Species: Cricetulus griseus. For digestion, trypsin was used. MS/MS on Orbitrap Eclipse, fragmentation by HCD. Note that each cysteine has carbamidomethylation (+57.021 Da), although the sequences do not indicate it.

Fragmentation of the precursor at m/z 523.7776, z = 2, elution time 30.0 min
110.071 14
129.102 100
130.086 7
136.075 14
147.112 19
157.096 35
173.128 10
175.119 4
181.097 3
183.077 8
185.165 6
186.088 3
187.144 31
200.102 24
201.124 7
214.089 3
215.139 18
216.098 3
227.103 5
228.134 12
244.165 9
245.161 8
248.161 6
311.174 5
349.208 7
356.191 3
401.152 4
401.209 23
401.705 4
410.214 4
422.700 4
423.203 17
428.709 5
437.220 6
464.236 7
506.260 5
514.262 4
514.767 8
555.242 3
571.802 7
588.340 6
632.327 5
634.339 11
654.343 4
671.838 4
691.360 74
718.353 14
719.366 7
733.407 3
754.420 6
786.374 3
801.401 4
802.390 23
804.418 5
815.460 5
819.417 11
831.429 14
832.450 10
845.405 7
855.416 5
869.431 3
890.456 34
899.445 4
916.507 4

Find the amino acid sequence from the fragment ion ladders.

The neutral mass is 1045.541 Da for the 2+ precursor at m/z 523.7776.

Here is the y series, read from the C-terminus and starting from water plus a proton (19.018):
y1 147.112: +128.094 = K
y2 248.161: +101.049 = T
y3 349.208: +101.047 = T
y4 464.236: +115.028 = D
y6 634.339: +170.103 = a gap, perhaps A + V, or G + L/I
y7 691.360: +57.021 = G
y8 819.417: +128.057 = Q
y9 890.456: +71.039 = A
Mass difference, last y ion to MH+: 156.09 = a gap, perhaps R, or G + V

From the N-terminus, the b series, with one proton (1.007) as its origin:
b? 157.096: +156.089 = a gap, perhaps R, or G + V
b? 228.134: +71.038 = A
b? 356.191: +128.057 = Q

That gives <156.089>AQG<170.103>DTTK; these steps do not settle the rest.

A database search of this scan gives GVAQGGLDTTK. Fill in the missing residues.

156.089: GV, 156.090 by calculation
170.103: GL, 170.106 by calculation
Peptide mass: 1045.540 Da (calculated).

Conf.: very high, 99%
Matched peaks: a2 at 129.102; y7 at 691.360; b2 at 157.096; y9 at 890.456; int AQ at 200.102; y8-NH3 at 802.390; y8-H2O++ at 401.209; y1 at 147.112; b3 at 228.134; y6 at 634.339; y8 at 819.417; p-H2O++ at 514.767; y1-NH3 at 130.086; y3 at 349.208; y4 at 464.236; y9-NH3++ at 437.220; y2 at 248.161; y8-H2O at 801.401; y8++ at 410.214; y8-NH3++ at 401.705; b4 at 356.191; int QG at 186.088
Apparently also in the isolation window: KVEAPETNIDKTPK, charge 3, m/z 523.95; its peaks: y2 at 244.165; b6 at 654.343; y7 at 815.460; b8 at 869.431; y8 at 916.507